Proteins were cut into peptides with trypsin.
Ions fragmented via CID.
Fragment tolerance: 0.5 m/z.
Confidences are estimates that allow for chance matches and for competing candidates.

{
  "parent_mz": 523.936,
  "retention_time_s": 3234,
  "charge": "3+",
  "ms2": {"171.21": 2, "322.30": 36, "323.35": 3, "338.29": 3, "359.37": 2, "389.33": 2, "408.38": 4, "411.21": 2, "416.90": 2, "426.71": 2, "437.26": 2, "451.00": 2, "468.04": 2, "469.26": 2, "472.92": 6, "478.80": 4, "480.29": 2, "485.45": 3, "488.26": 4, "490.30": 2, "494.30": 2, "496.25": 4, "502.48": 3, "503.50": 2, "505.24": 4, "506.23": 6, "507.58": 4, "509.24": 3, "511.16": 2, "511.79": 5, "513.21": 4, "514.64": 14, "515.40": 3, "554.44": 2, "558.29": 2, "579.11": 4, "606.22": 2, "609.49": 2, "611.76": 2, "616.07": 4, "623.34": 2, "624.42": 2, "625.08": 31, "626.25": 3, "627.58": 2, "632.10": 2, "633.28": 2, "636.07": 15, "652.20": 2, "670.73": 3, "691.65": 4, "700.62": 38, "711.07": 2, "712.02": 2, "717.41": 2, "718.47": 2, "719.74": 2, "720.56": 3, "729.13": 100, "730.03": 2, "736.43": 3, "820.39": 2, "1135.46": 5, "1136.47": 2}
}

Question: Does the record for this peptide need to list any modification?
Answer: No, nothing to report.

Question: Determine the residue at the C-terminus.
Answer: It is arginine (R).

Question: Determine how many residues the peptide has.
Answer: 13 amino acid residues.

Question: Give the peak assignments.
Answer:
729.13: y12(2+)
700.62: y11(2+)
322.30: y2
625.08: b11(2+)
636.07: y10(2+)
472.92: y7(2+)
496.25: b5-NH3
513.21: b5
579.11: y9(2+)
408.38: y6(2+)
494.30: b9-H2O(2+)
652.20: y5

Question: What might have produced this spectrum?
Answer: IGENVIEYSKDFR 0.99

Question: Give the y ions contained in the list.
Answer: y2, y5, y6, y7, y9, y10, y11 and y12.

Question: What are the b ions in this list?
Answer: b5 and b11.

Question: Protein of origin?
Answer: Dynein axonemal heavy chain 7 (CGI_10012096, K1QKQ9), residues 3055 to 3067 (shared; other genes: 4).